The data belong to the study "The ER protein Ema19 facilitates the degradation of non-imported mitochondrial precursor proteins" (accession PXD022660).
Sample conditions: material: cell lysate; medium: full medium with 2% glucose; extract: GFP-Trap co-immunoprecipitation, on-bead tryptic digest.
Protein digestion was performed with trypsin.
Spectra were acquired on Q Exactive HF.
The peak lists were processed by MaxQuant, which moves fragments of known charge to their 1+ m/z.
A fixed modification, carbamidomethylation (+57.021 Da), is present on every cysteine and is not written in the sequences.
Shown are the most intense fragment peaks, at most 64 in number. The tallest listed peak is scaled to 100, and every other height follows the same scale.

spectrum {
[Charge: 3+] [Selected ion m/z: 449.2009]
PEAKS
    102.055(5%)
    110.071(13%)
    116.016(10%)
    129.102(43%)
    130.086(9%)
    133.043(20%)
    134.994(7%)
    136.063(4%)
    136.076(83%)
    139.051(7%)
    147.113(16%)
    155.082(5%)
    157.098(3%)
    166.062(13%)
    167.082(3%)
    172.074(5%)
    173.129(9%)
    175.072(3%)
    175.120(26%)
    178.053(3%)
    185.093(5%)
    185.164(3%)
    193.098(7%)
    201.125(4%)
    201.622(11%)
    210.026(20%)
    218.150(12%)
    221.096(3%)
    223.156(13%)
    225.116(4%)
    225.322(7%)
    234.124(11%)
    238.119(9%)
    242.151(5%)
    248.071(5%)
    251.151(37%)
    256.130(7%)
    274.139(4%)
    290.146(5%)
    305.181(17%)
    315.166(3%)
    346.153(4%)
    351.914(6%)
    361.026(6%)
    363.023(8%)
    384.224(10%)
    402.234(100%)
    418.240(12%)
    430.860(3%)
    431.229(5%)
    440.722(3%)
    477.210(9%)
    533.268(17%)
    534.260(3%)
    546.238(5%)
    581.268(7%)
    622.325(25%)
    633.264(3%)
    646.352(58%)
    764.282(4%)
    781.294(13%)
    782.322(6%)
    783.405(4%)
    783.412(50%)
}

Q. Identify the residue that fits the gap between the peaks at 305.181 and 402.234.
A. A gap of 97.053 fits proline (P), residue mass 97.053.

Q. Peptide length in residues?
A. 12 amino acid residues.

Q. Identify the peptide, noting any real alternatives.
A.
1) KTCSSCGYPSAK	99%

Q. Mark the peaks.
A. 402.234 -> y4+ | 136.076 -> Imm-Y | 129.102 -> y1-H2O+ | 622.325 -> y6+ | 133.043 -> Imm-C(cam) | 305.181 -> y3+ | 147.113 -> y1+ | 781.294 -> b7+ | 218.150 -> y2+ | 201.622 -> y4++ | 384.224 -> y4-H2O+ | 238.119 -> internal-PSA-H2O | 130.086 -> y1-NH3+ | 477.210 -> b4+ | 256.130 -> internal-PSA | 546.238 -> b5-H2O+ | 764.282 -> b7-NH3+ | 201.125 -> y2-NH3+

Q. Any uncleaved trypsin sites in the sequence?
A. n = 1; after K1.

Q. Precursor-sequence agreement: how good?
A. Calculation gives m/z 449.2007, hence an error of +0.5 ppm.